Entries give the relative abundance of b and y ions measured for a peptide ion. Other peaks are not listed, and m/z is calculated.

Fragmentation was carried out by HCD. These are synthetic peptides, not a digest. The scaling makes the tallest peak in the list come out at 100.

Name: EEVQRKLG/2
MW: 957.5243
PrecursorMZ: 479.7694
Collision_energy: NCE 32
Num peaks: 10
189.123 30 y2
259.092 78 b2
350.727 72 y6++
415.248 33 y7++
442.253 55 b7++
473.319 56 y4
601.378 89 y5
700.446 100 y6
770.416 39 b6
829.489 20 y7

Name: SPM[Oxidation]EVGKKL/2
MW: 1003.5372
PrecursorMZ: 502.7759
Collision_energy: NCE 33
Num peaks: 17
132.102 7 y1
185.092 24 b2
260.197 46 y2
332.127 4 b3
388.292 9 y3
410.733 18 y7++
437.229 24 b8++
445.313 27 y4
459.260 100 y8++
461.170 26 b4
544.382 20 y5
560.238 11 b5
617.260 5 b6
673.424 28 y6
745.355 6 b7
820.460 35 y7
917.512 5 y8

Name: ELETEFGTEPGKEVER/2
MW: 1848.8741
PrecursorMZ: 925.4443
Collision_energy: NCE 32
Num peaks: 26
175.119 9 y1
243.134 18 b2
304.162 4 y2
372.177 12 b3
403.230 9 y3
473.224 7 b4
532.273 7 y4
551.280 5 y10++
602.267 9 b5
624.815 15 y11++
660.367 3 y5
689.336 5 y12++
717.389 4 y6
739.860 17 y13++
749.335 2 b6
804.381 11 y14++
806.357 2 b7
814.442 100 y7
860.923 3 y15++
943.484 20 y8
1044.532 19 y9
1101.553 69 y10
1248.622 60 y11
1377.664 18 y12
1478.712 16 y13
1607.755 7 y14

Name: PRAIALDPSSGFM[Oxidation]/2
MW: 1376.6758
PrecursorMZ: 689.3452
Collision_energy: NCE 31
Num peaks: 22
166.053 87 y1
254.161 2 b2
313.122 34 y2
369.219 2 b7++
370.143 8 y3
417.745 3 b8++
438.282 8 b4
457.175 13 y4
461.261 2 b9++
509.319 7 b5
533.288 5 b11++
544.207 3 y5
606.822 3 b12++
622.404 24 b6
641.260 36 y6
737.430 100 b7
756.287 8 y7
834.483 4 b8
921.515 11 b9
1008.547 10 b10
1065.569 27 b11
1212.637 20 b12